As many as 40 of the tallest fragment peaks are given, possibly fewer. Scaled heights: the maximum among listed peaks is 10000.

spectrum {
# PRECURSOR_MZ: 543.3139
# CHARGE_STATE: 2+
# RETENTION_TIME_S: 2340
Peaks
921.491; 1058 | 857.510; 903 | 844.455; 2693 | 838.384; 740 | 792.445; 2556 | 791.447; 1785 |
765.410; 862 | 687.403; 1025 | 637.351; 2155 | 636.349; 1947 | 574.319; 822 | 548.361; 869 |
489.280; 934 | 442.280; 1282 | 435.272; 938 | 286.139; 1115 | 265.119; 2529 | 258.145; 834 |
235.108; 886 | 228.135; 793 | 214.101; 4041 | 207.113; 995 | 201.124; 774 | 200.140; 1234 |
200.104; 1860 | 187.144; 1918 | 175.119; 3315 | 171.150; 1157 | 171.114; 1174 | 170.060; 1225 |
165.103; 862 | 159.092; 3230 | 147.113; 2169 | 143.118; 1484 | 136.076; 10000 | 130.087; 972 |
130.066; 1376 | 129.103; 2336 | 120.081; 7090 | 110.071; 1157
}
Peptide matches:
- GIEVLQVAEK (low, 60%)
- LGDILLQGEK (very low, 25%)
Measured neutral mass: 1084.613 Da
Fragment ions for the first candidate: 129.103 [y1-H2O]; 147.113 [y1]; 143.118 [a2]; 171.114 [b2]; 921.491 [b9-H2O]; 687.403 [y6]; 130.087 [y1-NH3]; 258.145 [y2-H2O]; 574.319 [y5]

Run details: Protease used: trypsin. Frag. method: HCD.